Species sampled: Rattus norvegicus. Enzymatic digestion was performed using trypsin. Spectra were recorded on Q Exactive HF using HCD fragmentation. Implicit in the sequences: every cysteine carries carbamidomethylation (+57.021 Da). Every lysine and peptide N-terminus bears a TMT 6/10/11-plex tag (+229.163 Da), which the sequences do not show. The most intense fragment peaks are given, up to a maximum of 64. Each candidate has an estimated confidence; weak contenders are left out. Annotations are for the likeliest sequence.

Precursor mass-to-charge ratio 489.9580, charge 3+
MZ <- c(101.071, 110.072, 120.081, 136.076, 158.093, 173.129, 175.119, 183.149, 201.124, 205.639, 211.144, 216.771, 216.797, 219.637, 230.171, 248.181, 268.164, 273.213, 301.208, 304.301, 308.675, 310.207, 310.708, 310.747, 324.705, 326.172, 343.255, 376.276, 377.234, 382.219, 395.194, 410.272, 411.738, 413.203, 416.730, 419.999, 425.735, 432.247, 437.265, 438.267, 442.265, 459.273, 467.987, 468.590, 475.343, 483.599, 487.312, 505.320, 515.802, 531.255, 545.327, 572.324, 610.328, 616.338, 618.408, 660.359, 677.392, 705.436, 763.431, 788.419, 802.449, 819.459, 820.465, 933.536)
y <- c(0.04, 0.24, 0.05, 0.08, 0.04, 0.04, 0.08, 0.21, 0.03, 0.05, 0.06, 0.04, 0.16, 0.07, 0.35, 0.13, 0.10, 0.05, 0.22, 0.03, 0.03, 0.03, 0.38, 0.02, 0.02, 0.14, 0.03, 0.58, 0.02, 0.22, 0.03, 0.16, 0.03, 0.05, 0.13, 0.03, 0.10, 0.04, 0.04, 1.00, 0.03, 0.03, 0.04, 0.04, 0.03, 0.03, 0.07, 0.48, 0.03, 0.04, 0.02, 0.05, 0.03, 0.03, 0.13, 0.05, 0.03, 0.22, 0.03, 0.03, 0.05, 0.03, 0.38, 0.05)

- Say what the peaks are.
  110.072 -> imm. H, 173.129 -> internal-SL-CO, 183.149 -> internal-PL-CO, 201.124 -> internal-SL, 211.144 -> internal-PL, 219.637 -> b2++, 230.171 -> intact tag, 268.164 -> b3++, 273.213 -> a1, 301.208 -> b1, 324.705 -> b4++, 326.172 -> internal-PLD, 376.276 -> y1, 382.219 -> b5++, 410.272 -> a2, 413.203 -> internal-PLDS, 416.730 -> b6-H2O++, 425.735 -> b6++, 438.267 -> b2, 487.312 -> y2-H2O, 505.320 -> y2, 515.802 -> y7++, 618.408 -> y3, 705.436 -> y4, 763.431 -> b5, 802.449 -> y5-H2O, 820.465 -> y5

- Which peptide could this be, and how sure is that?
  AHPLDSLEK
Confidence in the match: 0.99

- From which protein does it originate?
  Rab GTPase-binding effector protein 2 (Rabep2, Q62835), residues 119 to 127.